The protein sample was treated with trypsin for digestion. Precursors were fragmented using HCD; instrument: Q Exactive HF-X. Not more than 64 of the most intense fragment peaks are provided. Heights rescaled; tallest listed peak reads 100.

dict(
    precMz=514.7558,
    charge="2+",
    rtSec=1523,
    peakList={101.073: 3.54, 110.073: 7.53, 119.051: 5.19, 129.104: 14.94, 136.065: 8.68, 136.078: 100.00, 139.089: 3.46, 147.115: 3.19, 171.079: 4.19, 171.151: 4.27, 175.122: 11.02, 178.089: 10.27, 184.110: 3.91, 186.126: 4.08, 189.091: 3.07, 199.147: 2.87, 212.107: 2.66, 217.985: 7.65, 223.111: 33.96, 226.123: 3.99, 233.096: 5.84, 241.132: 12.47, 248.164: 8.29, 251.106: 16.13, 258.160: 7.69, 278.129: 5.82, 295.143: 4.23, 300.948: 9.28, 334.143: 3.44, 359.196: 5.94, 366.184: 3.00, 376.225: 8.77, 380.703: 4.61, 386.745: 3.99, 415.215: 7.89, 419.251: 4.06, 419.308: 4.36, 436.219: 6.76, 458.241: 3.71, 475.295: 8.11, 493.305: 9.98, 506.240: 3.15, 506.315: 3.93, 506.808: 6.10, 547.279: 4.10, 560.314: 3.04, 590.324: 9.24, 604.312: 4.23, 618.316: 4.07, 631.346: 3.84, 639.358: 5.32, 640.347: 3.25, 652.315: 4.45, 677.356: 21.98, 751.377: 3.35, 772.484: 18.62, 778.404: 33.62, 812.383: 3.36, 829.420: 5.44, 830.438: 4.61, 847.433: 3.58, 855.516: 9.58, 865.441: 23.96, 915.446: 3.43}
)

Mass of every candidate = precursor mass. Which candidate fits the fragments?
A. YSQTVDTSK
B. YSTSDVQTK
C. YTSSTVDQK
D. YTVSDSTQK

B
The b and y ions that match come to 4 for A, 9 for B, 4 for C and 3 for D.

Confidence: secure, 99%
Peak labels: [(147.115, "y1"), (248.164, "y2"), (376.225, "y3"), (475.295, "y4"), (590.324, "y5"), (677.356, "y6"), (778.404, "y7"), (865.441, "y8"), (251.106, "b2"), (129.104, "y1-H2O"), (359.196, "y3-NH3"), (380.703, "y7-H2O^2+"), (847.433, "y8-H2O"), (233.096, "b2-H2O"), (334.143, "b3-H2O"), (223.111, "a2"), (506.240, "precursor-NH3^2+"), (171.079, "internal-ST-H2O"), (189.091, "internal-ST"), (101.073, "imm Q"), (136.078, "imm Y")]